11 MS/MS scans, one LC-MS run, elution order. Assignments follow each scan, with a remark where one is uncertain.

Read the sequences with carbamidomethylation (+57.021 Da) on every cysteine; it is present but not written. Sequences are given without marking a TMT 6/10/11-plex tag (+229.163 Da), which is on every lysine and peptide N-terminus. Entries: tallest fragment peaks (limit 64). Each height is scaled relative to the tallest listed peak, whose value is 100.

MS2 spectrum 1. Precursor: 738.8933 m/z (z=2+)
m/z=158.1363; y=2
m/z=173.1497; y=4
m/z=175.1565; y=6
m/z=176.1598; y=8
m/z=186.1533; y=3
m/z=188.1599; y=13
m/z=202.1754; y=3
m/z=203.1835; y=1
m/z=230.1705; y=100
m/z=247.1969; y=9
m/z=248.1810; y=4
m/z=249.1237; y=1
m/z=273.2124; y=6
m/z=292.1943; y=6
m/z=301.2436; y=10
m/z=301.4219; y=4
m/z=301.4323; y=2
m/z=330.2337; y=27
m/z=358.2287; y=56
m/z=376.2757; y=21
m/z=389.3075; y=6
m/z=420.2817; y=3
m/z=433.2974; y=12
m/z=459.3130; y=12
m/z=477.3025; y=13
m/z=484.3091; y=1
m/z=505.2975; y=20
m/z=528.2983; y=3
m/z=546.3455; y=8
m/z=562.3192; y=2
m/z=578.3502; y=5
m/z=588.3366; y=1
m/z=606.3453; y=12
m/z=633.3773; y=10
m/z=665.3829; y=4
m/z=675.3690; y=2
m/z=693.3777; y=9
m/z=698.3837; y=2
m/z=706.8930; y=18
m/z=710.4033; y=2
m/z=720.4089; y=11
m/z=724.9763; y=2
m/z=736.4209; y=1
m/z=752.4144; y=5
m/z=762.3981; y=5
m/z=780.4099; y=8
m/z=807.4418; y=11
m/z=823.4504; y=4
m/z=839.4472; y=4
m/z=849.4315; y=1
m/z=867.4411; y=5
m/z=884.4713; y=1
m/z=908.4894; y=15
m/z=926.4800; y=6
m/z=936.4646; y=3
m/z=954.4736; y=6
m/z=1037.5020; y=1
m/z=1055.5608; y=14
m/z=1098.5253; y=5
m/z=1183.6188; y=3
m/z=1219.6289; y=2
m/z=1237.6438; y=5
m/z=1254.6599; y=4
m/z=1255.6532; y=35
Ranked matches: {"QFTSSSSM[Oxidation]K": "99%"}
Chemical formula: C57[13C]8H107N13[15N]2O21S
Calculated mass: 1475.7696 Da
Intensity explained: 70%
Bonds covered: 8 of 8
Peak assignments:
y1	376.28
b1	358.23
b2	505.30
b3	606.35
b4	693.38
b5	780.41
b6	867.44
b7	954.47
y2-CH4SO	459.31
y3-CH4SO	546.35
y4-CH4SO	633.38
y5-CH4SO	720.41
y6-CH4SO	807.44
y7-CH4SO	908.49
y8-CH4SO	1055.56
b3-H2O	588.34
b4-H2O	675.37
b5-H2O	762.40
b6-H2O	849.43
b7-H2O	936.46
a1	330.23
a2	477.30
a3	578.35
a4	665.38
a5	752.41
a6	839.45
a7	926.48
prec-CH4SO++	706.89
whole tag	230.17

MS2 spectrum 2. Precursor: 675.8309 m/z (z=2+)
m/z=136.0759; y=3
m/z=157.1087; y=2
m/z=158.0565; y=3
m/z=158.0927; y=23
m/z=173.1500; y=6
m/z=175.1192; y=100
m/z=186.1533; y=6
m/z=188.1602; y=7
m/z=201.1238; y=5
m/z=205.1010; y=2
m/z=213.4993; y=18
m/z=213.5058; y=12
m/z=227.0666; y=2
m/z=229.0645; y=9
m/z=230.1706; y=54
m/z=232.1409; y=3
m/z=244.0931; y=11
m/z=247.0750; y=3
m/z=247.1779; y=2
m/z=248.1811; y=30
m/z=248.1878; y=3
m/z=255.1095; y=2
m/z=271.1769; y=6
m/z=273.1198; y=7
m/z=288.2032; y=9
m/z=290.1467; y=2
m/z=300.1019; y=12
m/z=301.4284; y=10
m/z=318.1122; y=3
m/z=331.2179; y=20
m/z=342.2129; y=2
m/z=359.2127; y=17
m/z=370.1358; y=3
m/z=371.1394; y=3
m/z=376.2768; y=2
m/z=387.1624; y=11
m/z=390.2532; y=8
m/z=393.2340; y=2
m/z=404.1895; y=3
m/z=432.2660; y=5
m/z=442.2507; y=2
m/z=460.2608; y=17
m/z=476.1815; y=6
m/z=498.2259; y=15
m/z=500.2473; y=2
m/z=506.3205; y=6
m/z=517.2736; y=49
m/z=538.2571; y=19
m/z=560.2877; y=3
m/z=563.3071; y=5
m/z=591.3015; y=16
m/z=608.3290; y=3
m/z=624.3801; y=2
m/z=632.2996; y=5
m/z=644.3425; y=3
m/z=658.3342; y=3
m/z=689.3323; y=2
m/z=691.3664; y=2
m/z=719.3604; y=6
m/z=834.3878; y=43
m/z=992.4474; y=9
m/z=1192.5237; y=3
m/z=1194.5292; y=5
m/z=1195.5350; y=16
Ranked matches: {"ETMQDLNDR": "99%"}
Chemical formula: C51[13C]4H92N15[15N]O21S
Calculated mass: 1349.6448 Da
Intensity explained: 62%
Bonds covered: 8 of 8
Peak assignments:
y1	175.12
y2	290.15
y3	404.19
y4	517.27
y5	632.30
y8	992.45
b1	359.21
b2	460.26
b3	591.30
b4	719.36
b5	834.39
y1-H2O	157.11
y1-NH3	158.09
y2-NH3	273.12
y3-NH3	387.16
y4-NH3	500.25
b2-H2O	442.25
a1	331.22
a2	432.27
a3	563.31
a4	691.37
int QD	244.09
int TMQD	476.18
whole tag	230.17

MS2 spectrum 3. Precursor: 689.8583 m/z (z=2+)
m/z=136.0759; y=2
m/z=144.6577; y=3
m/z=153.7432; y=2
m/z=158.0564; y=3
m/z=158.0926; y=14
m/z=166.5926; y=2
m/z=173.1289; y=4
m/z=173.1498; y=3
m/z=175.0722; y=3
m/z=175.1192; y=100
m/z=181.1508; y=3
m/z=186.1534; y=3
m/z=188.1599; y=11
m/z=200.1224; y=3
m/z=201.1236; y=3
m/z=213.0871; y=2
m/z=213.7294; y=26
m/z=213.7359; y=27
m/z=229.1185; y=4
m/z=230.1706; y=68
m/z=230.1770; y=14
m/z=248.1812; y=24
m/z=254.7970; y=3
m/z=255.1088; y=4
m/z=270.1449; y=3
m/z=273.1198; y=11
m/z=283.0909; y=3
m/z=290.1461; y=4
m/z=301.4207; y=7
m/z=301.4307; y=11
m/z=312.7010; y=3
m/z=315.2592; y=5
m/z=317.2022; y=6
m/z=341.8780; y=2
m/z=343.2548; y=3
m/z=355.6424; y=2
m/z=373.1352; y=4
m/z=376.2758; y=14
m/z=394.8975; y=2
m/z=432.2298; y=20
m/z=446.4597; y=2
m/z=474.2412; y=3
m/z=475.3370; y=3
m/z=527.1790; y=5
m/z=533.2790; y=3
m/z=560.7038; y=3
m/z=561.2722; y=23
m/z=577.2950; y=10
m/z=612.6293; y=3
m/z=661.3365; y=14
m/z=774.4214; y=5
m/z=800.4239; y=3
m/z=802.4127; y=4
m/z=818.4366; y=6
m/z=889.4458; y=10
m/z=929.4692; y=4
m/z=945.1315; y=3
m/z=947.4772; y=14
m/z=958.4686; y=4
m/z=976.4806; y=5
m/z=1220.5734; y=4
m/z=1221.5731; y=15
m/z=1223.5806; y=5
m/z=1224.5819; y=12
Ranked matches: {"SDEQLSSLDR": "99%"}
Chemical formula: C53[13C]4H96N15[15N]O23
Calculated mass: 1377.6939 Da
Intensity explained: 56%
Bonds covered: 8 of 9
Peak assignments:
y1	175.12
y2	290.15
y5	577.30
y7	818.44
y8	947.48
y8++	474.24
b1	317.20
b2	432.23
b3	561.27
b5	802.41
b6	889.45
b7	976.48
y1-NH3	158.09
y2-NH3	273.12
y7-H2O	800.42
y8-H2O	929.47
b7-H2O	958.47
a3	533.28
a5	774.42
int LS-CO	173.13
int SS	175.07
int LS	201.12
int LD	229.12
int DEQ	373.14
whole tag	230.17

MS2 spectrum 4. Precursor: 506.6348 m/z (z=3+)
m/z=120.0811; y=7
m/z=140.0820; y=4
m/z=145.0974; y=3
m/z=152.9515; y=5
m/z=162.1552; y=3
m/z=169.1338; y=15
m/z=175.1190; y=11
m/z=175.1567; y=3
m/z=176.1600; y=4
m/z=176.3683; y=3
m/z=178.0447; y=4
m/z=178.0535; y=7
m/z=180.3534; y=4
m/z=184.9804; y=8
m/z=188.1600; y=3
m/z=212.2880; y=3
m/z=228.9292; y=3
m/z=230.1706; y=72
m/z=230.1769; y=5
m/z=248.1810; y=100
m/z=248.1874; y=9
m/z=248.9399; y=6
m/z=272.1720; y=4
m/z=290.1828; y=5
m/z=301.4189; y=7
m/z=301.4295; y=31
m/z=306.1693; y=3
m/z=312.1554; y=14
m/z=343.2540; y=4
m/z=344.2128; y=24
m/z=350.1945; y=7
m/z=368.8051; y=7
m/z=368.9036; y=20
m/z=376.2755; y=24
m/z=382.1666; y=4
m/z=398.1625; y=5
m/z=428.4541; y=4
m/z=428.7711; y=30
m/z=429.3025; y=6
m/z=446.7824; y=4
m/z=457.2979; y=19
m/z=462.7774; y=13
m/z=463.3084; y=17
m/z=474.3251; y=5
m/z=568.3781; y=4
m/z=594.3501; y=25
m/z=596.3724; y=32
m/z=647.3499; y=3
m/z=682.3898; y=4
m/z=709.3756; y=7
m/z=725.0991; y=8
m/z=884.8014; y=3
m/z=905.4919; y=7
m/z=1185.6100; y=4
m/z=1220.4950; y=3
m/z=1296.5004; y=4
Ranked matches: {"NLRPVDMSK": "99%"}
Chemical formula: C60[13C]8H118N16[15N]2O18S
Calculated mass: 1516.8801 Da
Intensity explained: 40%
Bonds covered: 7 of 8
Peak assignments:
y1	376.28
y2	463.31
y3	594.35
y4	709.38
y6	905.49
b1	344.21
b2	457.30
b6++	462.78
b3-NH3	596.37
a2	429.30
int PVD	312.16
whole tag	230.17

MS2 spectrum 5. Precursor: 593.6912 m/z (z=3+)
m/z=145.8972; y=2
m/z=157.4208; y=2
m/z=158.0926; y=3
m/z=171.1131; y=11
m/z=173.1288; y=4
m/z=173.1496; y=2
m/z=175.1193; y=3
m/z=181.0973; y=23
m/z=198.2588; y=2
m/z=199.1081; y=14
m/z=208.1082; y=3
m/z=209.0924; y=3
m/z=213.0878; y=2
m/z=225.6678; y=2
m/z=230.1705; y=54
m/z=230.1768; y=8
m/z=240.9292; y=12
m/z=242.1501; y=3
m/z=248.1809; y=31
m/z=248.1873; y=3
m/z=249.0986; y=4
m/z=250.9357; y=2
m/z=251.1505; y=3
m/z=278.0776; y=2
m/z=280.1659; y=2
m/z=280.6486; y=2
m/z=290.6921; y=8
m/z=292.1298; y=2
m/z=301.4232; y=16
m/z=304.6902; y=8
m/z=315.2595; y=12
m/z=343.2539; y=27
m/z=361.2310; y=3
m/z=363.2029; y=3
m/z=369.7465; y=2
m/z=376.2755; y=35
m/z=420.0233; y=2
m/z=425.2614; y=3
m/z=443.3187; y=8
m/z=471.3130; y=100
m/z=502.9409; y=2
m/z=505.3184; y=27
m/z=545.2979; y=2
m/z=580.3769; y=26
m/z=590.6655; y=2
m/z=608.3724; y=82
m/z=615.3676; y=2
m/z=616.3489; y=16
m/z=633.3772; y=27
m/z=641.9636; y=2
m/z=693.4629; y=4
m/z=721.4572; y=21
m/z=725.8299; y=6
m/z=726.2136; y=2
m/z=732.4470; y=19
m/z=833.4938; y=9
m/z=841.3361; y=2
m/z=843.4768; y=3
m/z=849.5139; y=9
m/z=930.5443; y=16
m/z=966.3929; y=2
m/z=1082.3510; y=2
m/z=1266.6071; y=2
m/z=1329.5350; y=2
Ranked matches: {"IQHLQPTVQEK": "99%"}
Chemical formula: C74[13C]8H137N19[15N]2O22
Calculated mass: 1778.0456 Da
Intensity explained: 79%
Bonds covered: 10 of 10
Peak assignments:
y1	376.28
y2	505.32
y3	633.38
y4	732.45
y5	833.49
y6	930.54
b1	343.25
b2	471.31
b3	608.37
b3++	304.69
b4	721.46
b4++	361.23
b5	849.51
b5++	425.26
y3-H2O	615.37
y3-NH3	616.35
a1	315.26
a2	443.32
a3	580.38
a4	693.46
int PT-CO	171.11
int PT-H2O	181.10
int PT	199.11
int LQ	242.15
int HL	251.15
whole tag	230.17

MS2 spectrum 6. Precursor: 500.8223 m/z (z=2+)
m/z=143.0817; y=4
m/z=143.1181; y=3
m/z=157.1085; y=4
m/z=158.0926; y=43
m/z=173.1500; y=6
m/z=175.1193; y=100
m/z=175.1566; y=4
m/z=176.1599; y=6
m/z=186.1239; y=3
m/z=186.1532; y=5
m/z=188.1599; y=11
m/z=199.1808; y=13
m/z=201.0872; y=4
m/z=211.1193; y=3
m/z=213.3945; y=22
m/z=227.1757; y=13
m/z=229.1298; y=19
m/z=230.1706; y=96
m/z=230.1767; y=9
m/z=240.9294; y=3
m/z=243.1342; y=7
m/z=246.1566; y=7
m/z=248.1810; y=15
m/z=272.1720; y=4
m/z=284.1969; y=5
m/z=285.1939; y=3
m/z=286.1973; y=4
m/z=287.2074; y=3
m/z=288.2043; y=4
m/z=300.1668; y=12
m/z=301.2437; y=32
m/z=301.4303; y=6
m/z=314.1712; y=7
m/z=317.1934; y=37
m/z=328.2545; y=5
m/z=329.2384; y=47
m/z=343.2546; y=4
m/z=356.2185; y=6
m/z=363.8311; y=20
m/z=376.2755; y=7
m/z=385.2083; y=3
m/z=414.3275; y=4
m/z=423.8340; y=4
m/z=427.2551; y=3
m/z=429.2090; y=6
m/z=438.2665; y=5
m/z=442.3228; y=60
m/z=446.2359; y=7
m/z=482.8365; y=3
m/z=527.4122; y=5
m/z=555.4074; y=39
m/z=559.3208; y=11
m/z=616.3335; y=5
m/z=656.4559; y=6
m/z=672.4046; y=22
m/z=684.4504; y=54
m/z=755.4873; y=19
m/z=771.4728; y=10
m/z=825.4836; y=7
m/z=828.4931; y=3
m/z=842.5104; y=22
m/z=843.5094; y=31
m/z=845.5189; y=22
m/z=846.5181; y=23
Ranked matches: {"VLLEAAR": "80%", "VLIEAAR": "20%"}
Peak assignments, taking the likeliest candidate:
y1	175.12
y2	246.16
y3	317.19
y4	446.24
y5	559.32
y6	672.40
b1	329.24
b2	442.32
b3	555.41
b4	684.45
b5	755.49
y1-H2O	157.11
y1-NH3	158.09
y2-NH3	229.13
y3-NH3	300.17
y4-NH3	429.21
a1	301.24
a2	414.33
a3	527.41
a4	656.46
int AA	143.08
int LL-CO	199.18
int EA	201.09
int LL	227.18
int LE	243.13
int LEA	314.17
int LLE	356.22
int LEAA	385.21
int LLEA	427.26
whole tag	230.17

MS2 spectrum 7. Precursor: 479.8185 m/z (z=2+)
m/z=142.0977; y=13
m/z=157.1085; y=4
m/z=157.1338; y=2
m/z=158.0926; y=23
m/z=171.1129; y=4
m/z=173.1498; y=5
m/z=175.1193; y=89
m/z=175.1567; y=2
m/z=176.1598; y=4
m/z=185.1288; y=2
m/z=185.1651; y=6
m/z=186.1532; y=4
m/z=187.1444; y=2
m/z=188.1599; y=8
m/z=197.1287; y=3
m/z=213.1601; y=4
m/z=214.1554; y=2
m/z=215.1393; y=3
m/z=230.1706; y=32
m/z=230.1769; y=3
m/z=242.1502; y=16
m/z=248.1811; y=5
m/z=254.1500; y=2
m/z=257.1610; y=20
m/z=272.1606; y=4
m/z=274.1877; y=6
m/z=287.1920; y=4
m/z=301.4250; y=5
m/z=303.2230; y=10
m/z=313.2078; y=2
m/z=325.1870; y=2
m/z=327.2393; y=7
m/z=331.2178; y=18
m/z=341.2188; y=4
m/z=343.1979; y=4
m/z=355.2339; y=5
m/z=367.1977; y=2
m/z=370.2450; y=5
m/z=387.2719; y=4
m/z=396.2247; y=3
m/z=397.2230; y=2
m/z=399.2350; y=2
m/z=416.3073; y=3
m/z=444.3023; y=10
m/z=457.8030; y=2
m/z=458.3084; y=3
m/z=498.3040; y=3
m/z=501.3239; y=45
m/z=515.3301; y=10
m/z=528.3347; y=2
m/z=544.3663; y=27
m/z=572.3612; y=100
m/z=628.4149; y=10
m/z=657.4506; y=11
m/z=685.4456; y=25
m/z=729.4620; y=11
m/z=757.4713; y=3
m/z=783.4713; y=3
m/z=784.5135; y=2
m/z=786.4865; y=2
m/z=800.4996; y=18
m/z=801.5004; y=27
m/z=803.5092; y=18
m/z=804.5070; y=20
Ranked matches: {"TLGAIVR": "99%"}
Chemical formula: C40[13C]4H80N11[15N]O11
Calculated mass: 957.6174 Da
Intensity explained: 72%
Bonds covered: 6 of 6
Peak assignments:
y1	175.12
y2	274.19
y3	387.27
y4	458.31
y5	515.33
y6	628.41
b1	331.22
b2	444.30
b3	501.32
b4	572.36
b5	685.45
b6	784.51
y1-H2O	157.11
y1-NH3	158.09
y2-NH3	257.16
y3-NH3	370.25
y5-NH3	498.30
a1	303.22
a2	416.31
a4	544.37
a5	657.45
int AI-CO	157.13
int LG	171.11
int AI	185.13
int IV-CO	185.17
int IV	213.16
int LGA	242.15
int GAIV	341.22
int LGAI	355.23
whole tag	230.17

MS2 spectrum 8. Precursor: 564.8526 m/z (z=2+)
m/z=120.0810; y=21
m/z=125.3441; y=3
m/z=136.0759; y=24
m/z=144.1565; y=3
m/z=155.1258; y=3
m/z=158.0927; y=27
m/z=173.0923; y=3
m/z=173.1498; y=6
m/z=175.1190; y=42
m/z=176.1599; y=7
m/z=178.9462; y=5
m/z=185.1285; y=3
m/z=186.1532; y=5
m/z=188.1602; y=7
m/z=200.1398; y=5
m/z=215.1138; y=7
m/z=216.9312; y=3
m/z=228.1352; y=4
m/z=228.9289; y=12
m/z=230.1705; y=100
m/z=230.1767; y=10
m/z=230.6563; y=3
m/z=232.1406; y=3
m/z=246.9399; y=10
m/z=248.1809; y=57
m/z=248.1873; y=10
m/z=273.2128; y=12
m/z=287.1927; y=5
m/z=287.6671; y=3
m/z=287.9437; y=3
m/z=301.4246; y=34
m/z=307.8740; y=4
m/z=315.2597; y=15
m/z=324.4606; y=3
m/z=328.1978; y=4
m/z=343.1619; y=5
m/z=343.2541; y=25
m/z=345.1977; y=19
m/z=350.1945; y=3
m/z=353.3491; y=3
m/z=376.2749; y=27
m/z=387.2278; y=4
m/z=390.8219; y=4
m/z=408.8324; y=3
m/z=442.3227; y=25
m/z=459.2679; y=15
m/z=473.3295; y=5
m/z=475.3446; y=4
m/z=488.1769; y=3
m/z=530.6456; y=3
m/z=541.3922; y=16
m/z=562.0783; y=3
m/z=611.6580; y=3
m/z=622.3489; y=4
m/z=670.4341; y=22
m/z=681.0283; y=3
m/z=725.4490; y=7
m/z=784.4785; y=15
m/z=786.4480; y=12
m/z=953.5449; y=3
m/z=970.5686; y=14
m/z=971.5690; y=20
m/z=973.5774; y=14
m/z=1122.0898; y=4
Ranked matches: {"LVVENLGR": "99%"}
Chemical formula: C47[13C]4H90N13[15N]O14
Calculated mass: 1127.6865 Da
Intensity explained: 44%
Bonds covered: 7 of 7
Peak assignments:
y1	175.12
y2	232.14
y4	459.27
y7	786.45
b1	343.25
b2	442.32
b3	541.39
b4	670.43
b5	784.48
y1-NH3	158.09
y2-NH3	215.11
y3-NH3	328.20
a1	315.26
int VEN	343.16
whole tag	230.17

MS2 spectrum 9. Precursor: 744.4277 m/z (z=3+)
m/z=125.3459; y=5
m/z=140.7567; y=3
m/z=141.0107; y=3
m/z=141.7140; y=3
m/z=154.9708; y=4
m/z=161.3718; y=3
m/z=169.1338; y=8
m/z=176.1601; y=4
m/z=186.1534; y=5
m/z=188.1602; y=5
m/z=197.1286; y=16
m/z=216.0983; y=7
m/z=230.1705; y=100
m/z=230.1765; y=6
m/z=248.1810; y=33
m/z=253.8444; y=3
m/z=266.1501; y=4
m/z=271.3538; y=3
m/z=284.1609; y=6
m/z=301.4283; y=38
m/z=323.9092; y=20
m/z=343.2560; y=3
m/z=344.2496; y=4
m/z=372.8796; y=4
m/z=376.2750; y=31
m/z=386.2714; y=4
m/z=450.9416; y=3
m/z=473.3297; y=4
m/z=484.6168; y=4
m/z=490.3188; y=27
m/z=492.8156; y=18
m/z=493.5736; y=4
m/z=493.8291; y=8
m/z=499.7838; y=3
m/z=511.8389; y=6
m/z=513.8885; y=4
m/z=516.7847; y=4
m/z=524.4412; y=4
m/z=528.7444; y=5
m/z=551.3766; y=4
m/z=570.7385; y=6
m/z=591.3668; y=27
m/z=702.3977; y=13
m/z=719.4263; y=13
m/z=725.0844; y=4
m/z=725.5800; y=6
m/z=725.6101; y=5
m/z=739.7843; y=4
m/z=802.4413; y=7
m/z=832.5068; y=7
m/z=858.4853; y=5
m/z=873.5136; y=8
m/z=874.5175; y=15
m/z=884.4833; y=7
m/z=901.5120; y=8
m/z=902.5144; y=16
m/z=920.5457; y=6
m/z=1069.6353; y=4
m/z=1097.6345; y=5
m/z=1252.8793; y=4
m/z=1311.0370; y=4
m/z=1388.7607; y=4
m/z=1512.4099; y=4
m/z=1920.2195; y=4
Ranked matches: {"RWETVPVSQSLQTNK": "99%"}
Chemical formula: C93[13C]8H165N25[15N]2O29
Calculated mass: 2230.2476 Da
Intensity explained: 48%
Bonds covered: 10 of 14
Peak assignments:
y1	376.28
y2	490.32
y3	591.37
y4	719.43
y5	832.51
b1	386.27
b4	802.44
b5	901.51
b6++	499.78
b7	1097.63
y4-NH3	702.40
y6-NH3	902.51
b5-NH3	884.48
a5	873.51
a7	1069.64
int PVS-H2O	266.15
int PVS	284.16
whole tag	230.17

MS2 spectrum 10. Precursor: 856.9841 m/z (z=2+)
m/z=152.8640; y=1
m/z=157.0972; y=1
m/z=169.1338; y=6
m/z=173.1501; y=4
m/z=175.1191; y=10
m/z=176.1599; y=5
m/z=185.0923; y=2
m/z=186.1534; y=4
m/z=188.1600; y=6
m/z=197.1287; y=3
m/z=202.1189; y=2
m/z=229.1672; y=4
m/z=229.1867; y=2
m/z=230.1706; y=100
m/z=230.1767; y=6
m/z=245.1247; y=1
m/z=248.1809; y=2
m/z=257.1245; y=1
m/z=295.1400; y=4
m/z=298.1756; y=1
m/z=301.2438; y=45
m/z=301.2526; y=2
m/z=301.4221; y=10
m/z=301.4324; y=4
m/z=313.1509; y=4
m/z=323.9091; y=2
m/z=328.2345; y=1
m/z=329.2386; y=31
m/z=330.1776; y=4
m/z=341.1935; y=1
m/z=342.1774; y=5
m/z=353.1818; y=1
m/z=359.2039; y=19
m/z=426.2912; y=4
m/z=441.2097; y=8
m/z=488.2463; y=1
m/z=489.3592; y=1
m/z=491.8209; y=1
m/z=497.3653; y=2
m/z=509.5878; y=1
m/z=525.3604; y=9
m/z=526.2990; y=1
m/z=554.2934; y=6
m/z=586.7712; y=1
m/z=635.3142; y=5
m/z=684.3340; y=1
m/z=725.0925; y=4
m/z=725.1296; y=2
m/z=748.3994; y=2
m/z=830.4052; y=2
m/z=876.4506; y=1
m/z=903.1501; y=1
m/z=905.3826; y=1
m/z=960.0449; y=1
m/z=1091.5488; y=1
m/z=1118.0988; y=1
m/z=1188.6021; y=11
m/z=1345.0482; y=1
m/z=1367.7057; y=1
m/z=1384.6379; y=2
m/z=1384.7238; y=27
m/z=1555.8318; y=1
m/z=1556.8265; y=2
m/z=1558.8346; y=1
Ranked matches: {"VPVPSQQLFEPSR": "99%"}
Chemical formula: C75[13C]4H126N19[15N]O22
Calculated mass: 1711.9460 Da
Intensity explained: 78%
Bonds covered: 10 of 12
Peak assignments:
y1	175.12
y3	359.20
y4	488.25
y5	635.31
y6	748.40
y7	876.45
y9	1091.55
y10	1188.60
y12	1384.72
b1	329.24
b2	426.29
b3	525.36
y2-NH3	245.12
y3-H2O	341.19
y3-NH3	342.18
y12-NH3	1367.71
a1	301.24
a3	497.37
int PS-CO	157.10
int PV-CO	169.13
int PS	185.09
int PV	197.13
int QQ	257.12
int PSQ-H2O	295.14
int PSQ	313.15
int PSQQ	441.21
int PSQQL	554.29
whole tag	230.17

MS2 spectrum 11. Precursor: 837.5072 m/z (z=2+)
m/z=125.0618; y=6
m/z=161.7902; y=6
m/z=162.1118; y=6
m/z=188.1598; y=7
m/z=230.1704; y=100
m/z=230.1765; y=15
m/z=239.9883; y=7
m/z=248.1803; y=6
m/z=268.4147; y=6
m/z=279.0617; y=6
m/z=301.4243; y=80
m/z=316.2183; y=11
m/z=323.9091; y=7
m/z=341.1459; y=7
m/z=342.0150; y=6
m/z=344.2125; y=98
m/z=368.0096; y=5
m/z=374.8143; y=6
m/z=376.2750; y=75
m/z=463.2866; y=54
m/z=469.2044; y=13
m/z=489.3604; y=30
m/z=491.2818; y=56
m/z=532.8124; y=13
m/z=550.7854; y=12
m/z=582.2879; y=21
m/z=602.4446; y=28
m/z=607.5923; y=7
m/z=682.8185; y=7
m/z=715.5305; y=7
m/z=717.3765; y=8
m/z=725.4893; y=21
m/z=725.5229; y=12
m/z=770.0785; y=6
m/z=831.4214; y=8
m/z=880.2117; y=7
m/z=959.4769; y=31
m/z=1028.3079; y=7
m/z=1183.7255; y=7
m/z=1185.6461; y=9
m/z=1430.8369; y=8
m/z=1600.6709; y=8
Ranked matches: {"NFPENQILIK": "99%"}
Chemical formula: C72[13C]8H130N16[15N]2O20
Calculated mass: 1672.9918 Da
Intensity explained: 67%
Bonds covered: 8 of 9
Peak assignments:
y1	376.28
y2	489.36
y3	602.44
y4	715.53
y8	1183.73
b1	344.21
b2	491.28
b4	717.38
b5	831.42
b6	959.48
b8	1185.65
a1	316.22
a2	463.29
int PEN	341.15
int PENQ	469.20
int PENQI	582.29
whole tag	230.17

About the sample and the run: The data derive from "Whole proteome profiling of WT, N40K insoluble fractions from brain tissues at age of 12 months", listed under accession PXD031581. Sample species: Mus musculus. Recorded for this sample: run type: fraction series; material: hippocampus; time: 12 months of age; extract: RIPA-insoluble fraction (8 M urea, 2% SDS); tmt mix: wild type and N40K transgenic; fraction: 15. Digested with trypsin. MS/MS on Q Exactive HF, fragmentation by HCD.